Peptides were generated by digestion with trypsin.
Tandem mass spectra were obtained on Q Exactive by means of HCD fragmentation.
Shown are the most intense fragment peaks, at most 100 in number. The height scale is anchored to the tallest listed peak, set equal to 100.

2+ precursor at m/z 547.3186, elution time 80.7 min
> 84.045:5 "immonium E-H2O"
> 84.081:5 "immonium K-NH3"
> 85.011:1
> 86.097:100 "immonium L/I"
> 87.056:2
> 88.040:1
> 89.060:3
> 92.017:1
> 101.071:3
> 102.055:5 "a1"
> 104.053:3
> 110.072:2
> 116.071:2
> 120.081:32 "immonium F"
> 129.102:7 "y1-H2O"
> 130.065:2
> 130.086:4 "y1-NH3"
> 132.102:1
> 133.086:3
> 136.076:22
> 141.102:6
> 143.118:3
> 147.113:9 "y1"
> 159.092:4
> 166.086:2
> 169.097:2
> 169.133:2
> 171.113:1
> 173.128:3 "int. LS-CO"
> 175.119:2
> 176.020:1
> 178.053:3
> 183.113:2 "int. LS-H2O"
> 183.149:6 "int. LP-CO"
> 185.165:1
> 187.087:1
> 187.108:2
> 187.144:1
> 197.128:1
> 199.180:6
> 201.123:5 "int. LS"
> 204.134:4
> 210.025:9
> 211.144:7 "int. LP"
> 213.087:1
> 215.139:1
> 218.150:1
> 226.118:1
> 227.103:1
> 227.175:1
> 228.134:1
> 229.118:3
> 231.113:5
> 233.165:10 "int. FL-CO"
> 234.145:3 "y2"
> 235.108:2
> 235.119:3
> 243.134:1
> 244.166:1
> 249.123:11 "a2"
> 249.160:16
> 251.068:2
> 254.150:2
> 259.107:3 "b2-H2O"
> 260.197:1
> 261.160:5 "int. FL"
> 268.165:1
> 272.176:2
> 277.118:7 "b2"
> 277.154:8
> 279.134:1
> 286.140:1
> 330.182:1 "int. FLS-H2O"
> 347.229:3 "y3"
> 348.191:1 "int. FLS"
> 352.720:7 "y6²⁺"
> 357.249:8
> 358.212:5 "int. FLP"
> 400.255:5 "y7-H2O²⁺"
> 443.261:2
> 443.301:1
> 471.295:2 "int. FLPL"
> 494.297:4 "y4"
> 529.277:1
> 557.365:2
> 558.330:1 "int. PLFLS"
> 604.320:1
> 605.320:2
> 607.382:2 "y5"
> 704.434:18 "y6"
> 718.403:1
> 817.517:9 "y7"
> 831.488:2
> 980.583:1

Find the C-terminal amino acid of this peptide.
The residue is lysine (K).

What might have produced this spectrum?
EFLPLFLSK [high]

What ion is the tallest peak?
The peak at m/z 86.097 belongs to immonium L/I, i.e. the immonium ion of leucine or isoleucine.